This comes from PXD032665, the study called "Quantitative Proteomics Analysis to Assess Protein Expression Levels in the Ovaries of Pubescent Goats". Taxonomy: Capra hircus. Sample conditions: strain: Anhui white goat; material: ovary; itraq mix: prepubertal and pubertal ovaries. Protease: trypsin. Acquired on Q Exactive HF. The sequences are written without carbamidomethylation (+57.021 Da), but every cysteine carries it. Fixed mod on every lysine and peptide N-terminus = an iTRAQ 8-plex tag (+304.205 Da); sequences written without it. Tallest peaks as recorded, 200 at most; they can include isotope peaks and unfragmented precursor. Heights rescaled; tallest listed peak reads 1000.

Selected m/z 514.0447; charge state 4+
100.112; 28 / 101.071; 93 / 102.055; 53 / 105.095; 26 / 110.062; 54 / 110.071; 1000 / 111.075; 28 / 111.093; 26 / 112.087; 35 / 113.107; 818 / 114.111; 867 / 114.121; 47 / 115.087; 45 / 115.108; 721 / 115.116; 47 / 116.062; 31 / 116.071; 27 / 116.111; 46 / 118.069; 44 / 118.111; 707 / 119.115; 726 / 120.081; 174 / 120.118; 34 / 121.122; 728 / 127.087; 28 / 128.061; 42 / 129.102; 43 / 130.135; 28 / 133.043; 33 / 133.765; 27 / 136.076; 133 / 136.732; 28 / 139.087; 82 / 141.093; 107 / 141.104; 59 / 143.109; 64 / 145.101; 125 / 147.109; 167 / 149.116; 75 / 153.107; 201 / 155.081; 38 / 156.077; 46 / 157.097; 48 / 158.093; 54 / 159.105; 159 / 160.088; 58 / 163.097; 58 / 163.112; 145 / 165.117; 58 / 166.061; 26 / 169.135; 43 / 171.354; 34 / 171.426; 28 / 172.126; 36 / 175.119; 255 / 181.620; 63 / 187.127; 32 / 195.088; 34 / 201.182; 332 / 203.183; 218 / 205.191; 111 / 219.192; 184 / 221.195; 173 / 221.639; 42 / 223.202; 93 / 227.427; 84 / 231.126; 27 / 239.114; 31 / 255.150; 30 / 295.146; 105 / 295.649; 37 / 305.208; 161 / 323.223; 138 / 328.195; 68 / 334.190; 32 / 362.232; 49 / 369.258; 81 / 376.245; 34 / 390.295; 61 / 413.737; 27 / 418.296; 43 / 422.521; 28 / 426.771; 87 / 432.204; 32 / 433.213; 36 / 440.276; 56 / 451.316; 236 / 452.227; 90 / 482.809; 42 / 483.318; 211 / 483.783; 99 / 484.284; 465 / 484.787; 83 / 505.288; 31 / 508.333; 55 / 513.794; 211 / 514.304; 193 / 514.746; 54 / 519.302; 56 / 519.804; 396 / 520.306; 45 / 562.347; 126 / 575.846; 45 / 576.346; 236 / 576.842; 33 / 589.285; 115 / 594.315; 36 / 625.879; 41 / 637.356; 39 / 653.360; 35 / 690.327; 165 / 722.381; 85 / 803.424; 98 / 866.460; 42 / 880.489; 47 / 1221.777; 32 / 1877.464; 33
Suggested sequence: KDDALVITHYNR (firm)
Mods: only the fixed ones; Formula: C77[13C]14H149N25[15N]2O26; Calculated monoisotopic mass: 2052.1577 Da; Precursor error: -3.9 ppm; Cleavages seen: 10 of 11; Residues the ladder does not order: Y10-N11
Peak identities: H immonium = 110.071, H immonium 13C = 111.075, R-NH3 immonium = 112.087, reporter ion = 113.107, reporter ion = 114.111, reporter ion = 114.121, reporter ion = 115.108, reporter ion = 115.116, reporter ion = 116.111, reporter ion = 118.111, reporter ion = 119.115, reporter ion = 120.118, reporter ion = 121.122, Y immonium = 136.076, y1-NH3 = 158.093, y1 = 175.119, y4^2 = 295.146, y4^2 13C = 295.649, b1^2 = 369.258, b2^2 = 426.771, y3 = 452.227, b3^2 = 484.284, b3^2 13C = 484.787, b4^2 = 519.804, b4^2 13C = 520.306, b5^2 = 576.346, y4 = 589.285, b6^2 = 625.879, y5 = 690.327, y6 = 803.424